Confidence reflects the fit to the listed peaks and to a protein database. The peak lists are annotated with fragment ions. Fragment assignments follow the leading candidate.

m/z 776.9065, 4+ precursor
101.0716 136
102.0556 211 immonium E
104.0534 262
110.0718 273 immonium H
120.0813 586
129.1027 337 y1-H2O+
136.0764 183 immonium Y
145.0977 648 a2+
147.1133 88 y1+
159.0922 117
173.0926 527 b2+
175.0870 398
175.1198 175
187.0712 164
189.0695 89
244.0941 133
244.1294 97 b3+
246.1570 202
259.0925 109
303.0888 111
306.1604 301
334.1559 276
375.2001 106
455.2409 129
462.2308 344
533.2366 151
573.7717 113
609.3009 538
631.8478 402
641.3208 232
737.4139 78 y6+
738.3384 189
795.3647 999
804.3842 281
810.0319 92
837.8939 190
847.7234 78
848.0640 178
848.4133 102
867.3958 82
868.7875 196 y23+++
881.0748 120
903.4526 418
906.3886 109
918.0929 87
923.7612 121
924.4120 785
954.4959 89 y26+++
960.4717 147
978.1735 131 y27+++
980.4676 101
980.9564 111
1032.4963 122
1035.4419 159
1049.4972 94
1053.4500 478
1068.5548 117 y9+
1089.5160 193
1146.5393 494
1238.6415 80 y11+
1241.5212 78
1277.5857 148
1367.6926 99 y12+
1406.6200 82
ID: TAASGIPYHSEVPVSLKEAVCEVALDYKK [medium]

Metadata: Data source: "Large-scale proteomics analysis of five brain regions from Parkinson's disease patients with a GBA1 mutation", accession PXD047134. Species sampled: Homo sapiens. Digestion protease: trypsin. Acquired on Q Exactive HF with HCD.